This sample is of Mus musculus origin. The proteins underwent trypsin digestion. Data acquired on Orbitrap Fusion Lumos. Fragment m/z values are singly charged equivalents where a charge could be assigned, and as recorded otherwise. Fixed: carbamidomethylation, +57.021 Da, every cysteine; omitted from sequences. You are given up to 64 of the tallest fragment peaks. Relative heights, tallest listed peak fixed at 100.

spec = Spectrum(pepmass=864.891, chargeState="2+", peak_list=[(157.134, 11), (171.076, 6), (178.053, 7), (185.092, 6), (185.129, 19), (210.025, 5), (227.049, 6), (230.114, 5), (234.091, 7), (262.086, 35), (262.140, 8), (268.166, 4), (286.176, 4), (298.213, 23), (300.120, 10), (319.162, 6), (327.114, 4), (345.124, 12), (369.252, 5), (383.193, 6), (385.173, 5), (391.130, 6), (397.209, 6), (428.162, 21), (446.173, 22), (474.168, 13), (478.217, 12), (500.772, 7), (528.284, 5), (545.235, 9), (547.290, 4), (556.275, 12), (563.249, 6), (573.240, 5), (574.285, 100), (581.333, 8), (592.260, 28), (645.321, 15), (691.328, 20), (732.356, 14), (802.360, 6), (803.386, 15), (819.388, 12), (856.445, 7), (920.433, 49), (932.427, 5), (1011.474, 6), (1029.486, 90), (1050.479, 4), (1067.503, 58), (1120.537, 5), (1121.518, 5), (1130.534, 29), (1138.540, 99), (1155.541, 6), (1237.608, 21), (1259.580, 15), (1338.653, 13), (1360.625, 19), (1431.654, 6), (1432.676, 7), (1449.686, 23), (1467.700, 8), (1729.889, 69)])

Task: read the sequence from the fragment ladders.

The neutral mass of the precursor (m/z 864.891, 2+) is 1727.767 Da.

The y series goes from the C-terminus, and its starting value is water plus a proton (19.018):
y2 262.140: +243.122 = a gap, perhaps D + K, or R + S
y4 478.217: +216.077 = a gap, perhaps D + T, or E + S
y5 592.260: +114.043 = N
y6 691.328: +99.068 = V
y7 819.388: +128.060 = Q
y8 920.433: +101.045 = T
y9 1067.503: +147.070 = F
y10 1138.540: +71.037 = A
y11 1237.608: +99.068 = V
y12 1338.653: +101.045 = T
y13 1467.700: +129.047 = maybe E
Between the last y ion and the whole peptide (MH+): 261.07 = a gap, perhaps C(+57.02) + T, or M(+15.99) + N

We read the b series from the N-terminus, starting from a proton (1.007):
b2 262.086: +261.079 = a gap, perhaps C(+57.02) + T, or M(+15.99) + N
b3 391.130: +129.044 = maybe E

The steps fix <261.079><129.044>TVAFTQVN<216.077><243.122>, where a mass stands for residues that they leave open.

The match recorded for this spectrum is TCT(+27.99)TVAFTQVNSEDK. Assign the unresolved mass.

261.079: TC(+57.02), 261.078 by calculation
129.044: T(+27.99), 129.043 by calculation
216.077: SE, 216.075 by calculation
243.122: DK, 243.122 by calculation
Whole peptide: calculated 1727.767 Da, measured 1727.767.

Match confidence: 85%
Annotation:
262.140  y2 +DK
478.217  y4 +SE
592.260  y5 +N
691.328  y6 +V
819.388  y7 +Q
920.433  y8 +T
1067.503  y9 +F
1138.540  y10 +A
1237.608  y11 +V
1338.653  y12 +T
1467.700  y13 +T(+27.99)
262.086  b2 +TC
391.130  b3 +T(+27.99)
802.360  y7-NH3
1050.479  y9-NH3
1120.537  y10-H2O
1121.518  y10-NH3
1449.686  y13-H2O
474.168  b4-H2O
573.240  b5-H2O
234.091  a2
230.114  internal TQ